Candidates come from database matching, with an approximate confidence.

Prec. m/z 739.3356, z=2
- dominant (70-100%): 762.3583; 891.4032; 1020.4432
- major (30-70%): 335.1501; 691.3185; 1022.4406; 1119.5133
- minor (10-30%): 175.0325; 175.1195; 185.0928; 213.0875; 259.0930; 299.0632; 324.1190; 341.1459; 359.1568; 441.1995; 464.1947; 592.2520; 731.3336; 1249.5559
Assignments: y(1) = 175.12, y(2) = 335.15, y(3) = 464.19, y(4) = 592.25, y(5) = 691.32, y(6) = 762.36, y(7) = 891.40, y(8) = 1020.44, y(9) = 1119.51, b(3) = 359.16, b(2)-17 = 213.09, b(3)-18 = 341.15, b(4)-17 = 441.20, internal EE = 259.09
Best match: QTEVEEAVQEC[+57.0215]R (0.99)
Elemental formula: C58H96N18O25S
Monoisotopic mass: 1476.6515 Da
Intensity explained: 77%
Precursor neutral mass: 1476.657 Da
Specificity: one end was not made by the enzyme

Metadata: The sample analysed here came from Mus musculus. The sample: material: soleus muscle fiber sarcoplasm, laser-microdissected; extract: tryptic digest. Cleaved with trypsin. The spectra were recorded on Q Exactive.